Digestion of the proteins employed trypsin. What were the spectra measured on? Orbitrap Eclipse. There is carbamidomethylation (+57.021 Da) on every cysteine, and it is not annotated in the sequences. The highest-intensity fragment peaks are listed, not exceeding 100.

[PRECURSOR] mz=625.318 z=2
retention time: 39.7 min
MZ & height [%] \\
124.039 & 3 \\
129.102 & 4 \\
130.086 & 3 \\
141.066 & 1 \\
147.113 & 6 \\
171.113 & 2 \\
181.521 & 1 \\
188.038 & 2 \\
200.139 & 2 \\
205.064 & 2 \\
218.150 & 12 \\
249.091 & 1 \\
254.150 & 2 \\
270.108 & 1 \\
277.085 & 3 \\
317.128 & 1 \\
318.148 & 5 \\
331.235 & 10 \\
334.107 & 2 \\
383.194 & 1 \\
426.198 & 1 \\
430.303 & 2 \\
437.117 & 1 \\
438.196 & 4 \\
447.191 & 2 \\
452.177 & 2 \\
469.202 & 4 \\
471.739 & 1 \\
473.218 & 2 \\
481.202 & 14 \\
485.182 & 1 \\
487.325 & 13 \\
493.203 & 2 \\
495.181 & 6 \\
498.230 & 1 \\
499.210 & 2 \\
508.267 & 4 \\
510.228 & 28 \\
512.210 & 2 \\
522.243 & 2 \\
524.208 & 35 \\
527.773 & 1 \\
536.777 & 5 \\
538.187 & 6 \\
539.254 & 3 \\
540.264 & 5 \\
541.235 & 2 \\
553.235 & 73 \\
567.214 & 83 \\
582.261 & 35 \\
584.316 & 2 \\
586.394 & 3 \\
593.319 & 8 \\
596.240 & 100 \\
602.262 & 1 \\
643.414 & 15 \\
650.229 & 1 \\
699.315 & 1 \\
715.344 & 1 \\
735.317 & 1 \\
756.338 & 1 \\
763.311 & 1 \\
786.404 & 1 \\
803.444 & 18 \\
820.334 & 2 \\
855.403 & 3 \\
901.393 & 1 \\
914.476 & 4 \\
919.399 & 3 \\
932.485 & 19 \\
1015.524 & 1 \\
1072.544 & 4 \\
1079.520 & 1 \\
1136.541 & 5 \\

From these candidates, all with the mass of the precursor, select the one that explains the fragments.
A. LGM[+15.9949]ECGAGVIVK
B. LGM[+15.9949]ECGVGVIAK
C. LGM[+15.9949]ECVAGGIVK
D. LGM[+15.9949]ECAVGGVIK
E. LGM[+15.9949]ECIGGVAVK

B; LGM[+15.9949]ECGVGVIAK.

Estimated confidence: near certain, 99%
Interpreted peaks: 147.113: y1+; 218.150: y2+; 331.235: y3+; 430.303: y4+; 487.325: y5+; 586.394: y6+; 643.414: y7+; 803.444: y8+; 932.485: y9+; 1079.520: y10+; 540.264: y10++; 1136.541: y11+; 171.113: b2+; 318.148: b3+; 447.191: b4+; 763.311: b7+; 820.334: b8+; 919.399: b9+; 129.102: y1-H2O+; 130.086: y1-NH3+; 200.139: y2-H2O+; 914.476: y9-H2O+; 1015.524: y10-CH4SO+; 508.267: y10-CH4SO++; 1072.544: y11-CH4SO+; 254.150: b3-CH4SO+; 383.194: b4-CH4SO+; 699.315: b7-CH4SO+; 756.338: b8-CH4SO+; 855.403: b9-CH4SO+; 901.393: b9-H2O+; 735.317: a7+; 593.319: prec-CH4SO++; 317.128: CGV internal; 334.107: GM[+15.9949]E internal; 437.117: M[+15.9949]EC internal